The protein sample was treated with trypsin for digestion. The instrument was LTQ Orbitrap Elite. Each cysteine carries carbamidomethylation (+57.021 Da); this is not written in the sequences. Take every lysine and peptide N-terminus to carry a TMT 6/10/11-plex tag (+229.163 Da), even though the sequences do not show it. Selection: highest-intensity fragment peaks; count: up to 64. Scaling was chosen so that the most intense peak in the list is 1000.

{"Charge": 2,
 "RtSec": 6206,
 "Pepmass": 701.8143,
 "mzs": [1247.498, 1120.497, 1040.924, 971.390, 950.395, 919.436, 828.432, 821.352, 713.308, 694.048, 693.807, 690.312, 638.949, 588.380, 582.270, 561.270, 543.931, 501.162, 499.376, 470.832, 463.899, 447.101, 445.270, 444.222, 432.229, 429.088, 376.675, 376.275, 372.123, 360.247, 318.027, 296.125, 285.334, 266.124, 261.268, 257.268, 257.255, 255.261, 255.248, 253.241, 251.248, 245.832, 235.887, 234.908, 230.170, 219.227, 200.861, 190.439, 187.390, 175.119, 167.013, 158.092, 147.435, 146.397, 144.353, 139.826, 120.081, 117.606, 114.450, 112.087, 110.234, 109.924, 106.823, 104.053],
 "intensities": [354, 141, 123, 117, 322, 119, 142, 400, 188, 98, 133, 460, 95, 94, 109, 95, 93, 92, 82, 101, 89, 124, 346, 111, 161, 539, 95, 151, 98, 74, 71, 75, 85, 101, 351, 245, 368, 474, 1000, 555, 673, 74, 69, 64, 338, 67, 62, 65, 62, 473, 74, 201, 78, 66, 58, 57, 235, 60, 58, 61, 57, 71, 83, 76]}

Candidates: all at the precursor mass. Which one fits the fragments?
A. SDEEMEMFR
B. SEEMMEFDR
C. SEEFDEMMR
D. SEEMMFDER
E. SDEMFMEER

A. b and y ions that find a matching peak: 9 for A, 1 for B, 1 for C, 1 for D and 4 for E.

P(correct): 99%
What each peak is:
* 175.119 = y1
* 582.270 = y4
* 713.308 = y5
* 971.390 = y7
* 432.229 = b2
* 561.270 = b3
* 690.312 = b4
* 821.352 = b5
* 950.395 = b6
* 158.092 = y1-NH3
* 104.053 = imm. M
* 112.087 = imm. R-NH3
* 120.081 = imm. F
* 230.170 = tag ion